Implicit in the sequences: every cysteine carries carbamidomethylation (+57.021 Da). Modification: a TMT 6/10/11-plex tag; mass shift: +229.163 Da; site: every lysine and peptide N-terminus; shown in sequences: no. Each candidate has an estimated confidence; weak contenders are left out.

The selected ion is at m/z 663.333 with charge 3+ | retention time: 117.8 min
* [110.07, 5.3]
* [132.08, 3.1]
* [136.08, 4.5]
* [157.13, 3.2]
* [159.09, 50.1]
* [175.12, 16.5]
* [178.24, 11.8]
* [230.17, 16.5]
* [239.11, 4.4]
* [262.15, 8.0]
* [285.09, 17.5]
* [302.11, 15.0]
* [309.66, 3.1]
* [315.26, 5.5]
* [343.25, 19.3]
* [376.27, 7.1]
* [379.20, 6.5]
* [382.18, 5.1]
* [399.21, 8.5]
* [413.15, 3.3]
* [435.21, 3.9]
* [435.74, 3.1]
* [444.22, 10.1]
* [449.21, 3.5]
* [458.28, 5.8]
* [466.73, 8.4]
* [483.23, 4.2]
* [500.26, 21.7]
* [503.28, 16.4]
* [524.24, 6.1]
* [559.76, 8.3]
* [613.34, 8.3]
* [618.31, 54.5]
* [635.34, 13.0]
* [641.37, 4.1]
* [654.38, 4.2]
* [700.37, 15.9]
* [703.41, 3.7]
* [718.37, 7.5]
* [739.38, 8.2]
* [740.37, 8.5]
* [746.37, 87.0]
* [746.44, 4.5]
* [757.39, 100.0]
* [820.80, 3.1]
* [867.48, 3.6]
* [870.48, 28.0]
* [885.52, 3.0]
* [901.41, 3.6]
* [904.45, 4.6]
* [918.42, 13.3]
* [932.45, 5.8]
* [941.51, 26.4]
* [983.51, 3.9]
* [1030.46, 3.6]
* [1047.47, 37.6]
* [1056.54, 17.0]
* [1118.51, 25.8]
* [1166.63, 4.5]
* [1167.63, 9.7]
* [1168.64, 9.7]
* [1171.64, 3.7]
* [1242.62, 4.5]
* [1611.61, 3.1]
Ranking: {"ICDQWDALGSLTHSR": "very strong"}
PTMs: only the fixed ones | Calculated monoisotopic mass: 1986.9784 Da | Bond coverage: 14 of 14 | Protein: Actinin alpha 4 (ACTN4, A0ABI8AA22) | Measured neutral mass: 1986.977 Da | Order not shown by the fragments: none
Identified fragments: imm(H) = 110.07; imm(W) = 159.09; y1 = 175.12; tag ion = 230.17; internal TH = 239.11; y2 = 262.15; internal WD = 302.11; a1 = 315.26; b1 = 343.25; y7^2 = 379.20; y3-NH3 = 382.18; y3 = 399.21; y8^2 = 435.74; y4-NH3 = 483.23; y4 = 500.26; b2 = 503.28; y5 = 613.34; b3 = 618.31; y6 = 700.37; a4 = 718.37; y7-H2O = 739.38; y7-NH3 = 740.37; b4 = 746.37; y7 = 757.39; y8 = 870.48; a5 = 904.45; b5 = 932.45; y9 = 941.51; b6-NH3 = 1030.46; b6 = 1047.47; y10 = 1056.54; b7 = 1118.51; y11 = 1242.62

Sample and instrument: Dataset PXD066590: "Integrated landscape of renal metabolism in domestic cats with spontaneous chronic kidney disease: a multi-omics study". The sample under study is from Felis catus. The sample: material: kidney cortex. The peptides result from digestion with trypsin. Data acquired on Orbitrap Fusion Lumos.